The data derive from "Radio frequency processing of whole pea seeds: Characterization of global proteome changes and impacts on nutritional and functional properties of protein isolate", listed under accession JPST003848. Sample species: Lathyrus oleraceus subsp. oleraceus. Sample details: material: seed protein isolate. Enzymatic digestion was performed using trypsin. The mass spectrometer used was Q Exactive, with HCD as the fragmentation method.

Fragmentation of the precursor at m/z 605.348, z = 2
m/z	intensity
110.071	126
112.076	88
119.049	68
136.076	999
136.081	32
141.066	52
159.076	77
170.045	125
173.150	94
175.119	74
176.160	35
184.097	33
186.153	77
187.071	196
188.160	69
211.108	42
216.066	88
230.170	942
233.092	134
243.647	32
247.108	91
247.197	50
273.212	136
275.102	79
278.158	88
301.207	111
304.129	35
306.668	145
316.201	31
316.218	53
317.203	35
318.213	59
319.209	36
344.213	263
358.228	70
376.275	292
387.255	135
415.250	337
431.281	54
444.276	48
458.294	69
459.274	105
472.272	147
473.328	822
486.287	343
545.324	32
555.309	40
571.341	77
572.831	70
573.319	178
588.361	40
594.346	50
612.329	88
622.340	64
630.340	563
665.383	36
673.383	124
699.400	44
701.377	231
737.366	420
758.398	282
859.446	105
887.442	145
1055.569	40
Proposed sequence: (+229.16)-AGTYDPK(+229.16)
Reliability: 0.98
Alternatives: none in contention
Mods: a TMT 6/10/11-plex tag on the N-terminus and a TMT 6/10/11-plex tag on K7; Bond coverage: 6 of 6; Precursor neutral mass: 1208.681 Da
Annotation:
immonium Y: 136.076
whole tag: 230.170
y2: 473.328
b5: 737.366
y1: 376.275
a1: 273.212
b1: 301.207
b3: 459.274
b2: 358.228
b4: 622.340
a3: 431.281
a4: 594.346
y3: 588.361